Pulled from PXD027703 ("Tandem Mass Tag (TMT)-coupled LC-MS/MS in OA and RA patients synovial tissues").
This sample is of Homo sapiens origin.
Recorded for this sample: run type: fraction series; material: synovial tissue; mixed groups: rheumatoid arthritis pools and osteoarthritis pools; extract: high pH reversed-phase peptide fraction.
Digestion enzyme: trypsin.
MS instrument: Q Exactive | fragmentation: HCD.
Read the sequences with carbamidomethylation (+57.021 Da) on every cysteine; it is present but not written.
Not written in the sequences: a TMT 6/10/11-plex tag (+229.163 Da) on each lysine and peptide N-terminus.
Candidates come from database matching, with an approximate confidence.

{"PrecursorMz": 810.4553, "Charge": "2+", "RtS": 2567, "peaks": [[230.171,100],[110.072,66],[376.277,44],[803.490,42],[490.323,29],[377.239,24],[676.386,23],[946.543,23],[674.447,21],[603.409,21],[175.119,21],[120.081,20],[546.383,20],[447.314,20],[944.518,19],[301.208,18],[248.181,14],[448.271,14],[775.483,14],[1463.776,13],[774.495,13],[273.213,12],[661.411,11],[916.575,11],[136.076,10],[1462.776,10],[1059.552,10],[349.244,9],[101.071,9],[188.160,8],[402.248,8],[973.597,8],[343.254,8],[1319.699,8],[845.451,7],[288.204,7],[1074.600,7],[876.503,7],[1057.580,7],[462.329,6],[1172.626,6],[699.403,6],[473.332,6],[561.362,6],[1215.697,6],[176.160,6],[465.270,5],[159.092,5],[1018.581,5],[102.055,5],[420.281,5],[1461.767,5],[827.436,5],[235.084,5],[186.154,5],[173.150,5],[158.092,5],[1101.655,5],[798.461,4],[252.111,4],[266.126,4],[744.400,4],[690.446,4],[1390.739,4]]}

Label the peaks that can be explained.
102.055: immonium E, 120.081: immonium F, 158.092: y1-17, 175.119: y1, 230.171: intact tag, 273.213: a1, 288.204: y2, 301.208: b1, 402.248: y3, 420.281: a2, 448.271: b2, 561.362: b3, 676.386: b4, 744.400: y7, 827.436: y8-18, 845.451: y8, 876.503: b6, 944.518: y9, 1018.581: b8, 1059.552: y10, 1172.626: y11, 1319.699: y12

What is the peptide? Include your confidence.
AFIDVTAAAENIR, 99%

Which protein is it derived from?
Integrin alpha-6 (ITGA6, P23229), residues 1016 to 1028.

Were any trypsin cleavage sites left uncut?
None were missed.

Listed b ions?
b1, b2, b3, b4, b6 and b8.